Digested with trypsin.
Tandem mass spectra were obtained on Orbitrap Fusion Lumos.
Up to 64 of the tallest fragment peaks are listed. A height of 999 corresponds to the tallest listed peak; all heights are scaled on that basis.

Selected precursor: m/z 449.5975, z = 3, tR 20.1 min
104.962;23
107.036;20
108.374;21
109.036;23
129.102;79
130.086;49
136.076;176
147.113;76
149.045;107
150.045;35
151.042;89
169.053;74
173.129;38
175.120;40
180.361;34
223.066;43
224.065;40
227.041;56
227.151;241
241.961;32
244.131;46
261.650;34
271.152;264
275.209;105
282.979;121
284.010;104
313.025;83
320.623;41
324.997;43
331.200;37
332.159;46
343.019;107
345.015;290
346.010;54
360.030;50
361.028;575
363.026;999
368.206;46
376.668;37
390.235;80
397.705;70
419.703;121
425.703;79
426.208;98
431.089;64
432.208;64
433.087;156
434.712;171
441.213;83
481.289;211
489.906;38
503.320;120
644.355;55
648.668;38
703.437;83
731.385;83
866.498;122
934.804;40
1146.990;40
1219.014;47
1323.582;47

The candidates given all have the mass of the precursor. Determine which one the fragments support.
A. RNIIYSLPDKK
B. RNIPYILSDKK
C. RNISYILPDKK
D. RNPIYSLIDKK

Option D: RNPIYSLIDKK.

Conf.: very high
What each peak is: y1-H2O (129.102); y1-NH3 (130.086); immonium Y (136.076); y1 (147.113); b2 (271.152); y2 (275.209); b3 (368.206); y3 (390.235); b4 (481.289); y4 (503.320); b5 (644.355); y6 (703.437); b6 (731.385); y7 (866.498)